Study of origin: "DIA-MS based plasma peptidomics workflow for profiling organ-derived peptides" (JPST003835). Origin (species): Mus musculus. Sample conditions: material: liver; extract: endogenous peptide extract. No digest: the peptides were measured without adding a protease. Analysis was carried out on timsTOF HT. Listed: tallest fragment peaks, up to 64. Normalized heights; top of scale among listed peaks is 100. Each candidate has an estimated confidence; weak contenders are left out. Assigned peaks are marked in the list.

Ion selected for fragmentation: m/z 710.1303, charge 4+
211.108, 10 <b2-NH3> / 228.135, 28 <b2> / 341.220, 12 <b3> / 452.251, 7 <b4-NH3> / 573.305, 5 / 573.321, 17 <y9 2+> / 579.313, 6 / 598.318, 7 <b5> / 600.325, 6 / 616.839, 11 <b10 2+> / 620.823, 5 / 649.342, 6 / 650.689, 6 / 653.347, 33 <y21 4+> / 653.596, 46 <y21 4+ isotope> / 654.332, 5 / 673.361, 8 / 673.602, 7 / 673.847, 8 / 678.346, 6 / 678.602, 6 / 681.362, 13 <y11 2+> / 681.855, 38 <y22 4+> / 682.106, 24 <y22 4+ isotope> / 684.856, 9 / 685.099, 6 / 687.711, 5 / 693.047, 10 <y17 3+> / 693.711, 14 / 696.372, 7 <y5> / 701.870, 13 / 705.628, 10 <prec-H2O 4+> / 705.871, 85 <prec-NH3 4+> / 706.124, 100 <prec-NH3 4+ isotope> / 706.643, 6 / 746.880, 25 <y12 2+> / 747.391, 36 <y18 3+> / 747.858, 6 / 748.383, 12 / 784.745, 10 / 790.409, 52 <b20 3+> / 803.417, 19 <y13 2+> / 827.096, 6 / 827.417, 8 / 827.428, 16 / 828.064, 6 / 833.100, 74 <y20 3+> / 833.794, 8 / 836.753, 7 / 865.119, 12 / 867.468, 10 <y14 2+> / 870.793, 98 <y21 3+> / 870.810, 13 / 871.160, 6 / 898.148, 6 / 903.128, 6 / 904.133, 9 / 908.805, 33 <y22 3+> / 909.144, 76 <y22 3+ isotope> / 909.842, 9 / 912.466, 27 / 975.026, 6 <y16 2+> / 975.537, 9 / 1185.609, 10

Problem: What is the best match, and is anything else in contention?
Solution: LNLQEYQSKKLMSEHGVRVQRFF
ID confidence: near certain
Alternative assignments: none